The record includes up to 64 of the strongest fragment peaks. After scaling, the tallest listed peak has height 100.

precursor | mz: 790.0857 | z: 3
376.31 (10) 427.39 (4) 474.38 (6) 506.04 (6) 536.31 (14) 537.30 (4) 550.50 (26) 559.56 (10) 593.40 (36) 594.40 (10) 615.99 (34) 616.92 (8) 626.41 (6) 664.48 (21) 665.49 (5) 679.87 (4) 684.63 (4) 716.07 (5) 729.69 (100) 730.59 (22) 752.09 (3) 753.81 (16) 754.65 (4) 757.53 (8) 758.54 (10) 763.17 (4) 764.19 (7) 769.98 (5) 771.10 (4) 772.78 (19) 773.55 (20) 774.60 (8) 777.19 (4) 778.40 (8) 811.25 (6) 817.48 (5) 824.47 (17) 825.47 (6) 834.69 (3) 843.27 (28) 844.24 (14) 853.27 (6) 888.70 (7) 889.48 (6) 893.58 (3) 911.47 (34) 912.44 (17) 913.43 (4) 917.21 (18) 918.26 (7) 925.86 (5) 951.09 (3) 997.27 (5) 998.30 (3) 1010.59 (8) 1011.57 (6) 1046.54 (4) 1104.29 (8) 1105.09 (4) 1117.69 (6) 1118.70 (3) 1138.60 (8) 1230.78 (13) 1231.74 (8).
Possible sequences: {"[+229.1629]-MLPSVSTTAIQVSC[+57.0215]AGC[+57.0215]K[+229.1629]": 0.99}
Modifications: a TMT 6/10/11-plex tag on the N-terminus, carbamidomethylation on C14, carbamidomethylation on C17 and a TMT 6/10/11-plex tag on K18
Share of listed intensity explained: 62%
Cleavages seen: 12 of 17
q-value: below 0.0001
Taxon: Homo sapiens
Observed mass: 2367.235 Da
Ion assignments: y1+ at 376.31; b2+ at 474.38; y2+ at 536.31; y2+ isotope at 537.30; b9-H2O++ at 550.50; b9++ at 559.56; y3+ at 593.40; y3+ isotope at 594.40; b10++ at 615.99; y9++ at 626.41; y4+ at 664.48; y4+ isotope at 665.49; b12++ at 729.69; b5+ at 757.53; y12++ at 763.17; y5+ at 824.47; y5+ isotope at 825.47; b15++ at 888.70; y6-H2O+ at 893.58; y6+ at 911.47; y6+ isotope at 912.44; b16++ at 917.21; y7+ at 1010.59; y7+ isotope at 1011.57; b9+ at 1117.69; b9+ isotope at 1118.70; y8+ at 1138.60; b10+ at 1230.78; b10+ isotope at 1231.74

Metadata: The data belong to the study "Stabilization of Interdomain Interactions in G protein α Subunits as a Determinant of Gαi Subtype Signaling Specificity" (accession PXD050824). Organism of origin: Homo sapiens. Proteolysis: trypsin. Instrument: Orbitrap Fusion (fragmentation by CID). Expect fragment mass errors of up to 0.5 m/z.